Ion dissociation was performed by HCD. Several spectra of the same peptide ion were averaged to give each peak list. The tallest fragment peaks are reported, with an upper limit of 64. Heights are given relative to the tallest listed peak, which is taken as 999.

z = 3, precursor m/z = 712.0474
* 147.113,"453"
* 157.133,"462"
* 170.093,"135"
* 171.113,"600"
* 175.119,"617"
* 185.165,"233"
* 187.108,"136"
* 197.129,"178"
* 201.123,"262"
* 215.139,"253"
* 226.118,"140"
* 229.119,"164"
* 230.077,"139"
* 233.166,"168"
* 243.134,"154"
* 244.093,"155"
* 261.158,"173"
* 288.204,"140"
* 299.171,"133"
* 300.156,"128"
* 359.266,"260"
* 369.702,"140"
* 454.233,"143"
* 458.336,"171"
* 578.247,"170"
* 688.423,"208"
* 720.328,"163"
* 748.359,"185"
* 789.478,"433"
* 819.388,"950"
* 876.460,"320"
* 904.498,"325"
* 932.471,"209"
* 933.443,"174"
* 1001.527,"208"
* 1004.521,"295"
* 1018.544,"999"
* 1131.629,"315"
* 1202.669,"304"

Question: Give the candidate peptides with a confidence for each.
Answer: VAEN(deam)GYIAIALNDTTEVVIK [secure, 99%]

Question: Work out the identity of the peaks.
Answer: y1 (147.113), y3 (359.266), y4 (458.336), y6 (688.423), y7 (789.478), y8 (904.498), y9 (1018.544), y10 (1131.629), y11 (1202.669), b2 (171.113), b3 (300.156), b7 (748.359), b8 (819.388), b9 (932.471), y9-NH3 (1001.527), int(EV-CO) (201.123), int(EV) (229.119), int(ND) (230.077), int(ALN) (299.171)

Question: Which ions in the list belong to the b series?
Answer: b2, b3, b7, b8 and b9.

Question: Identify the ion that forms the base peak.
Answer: m/z 1018.544 is due to y9, that is, the last 9 residues (NDTTEVVIK), charge 1+.

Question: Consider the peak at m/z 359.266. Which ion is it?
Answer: The peak at m/z 359.266 belongs to y3, i.e. the last 3 residues (VIK), charge 1+.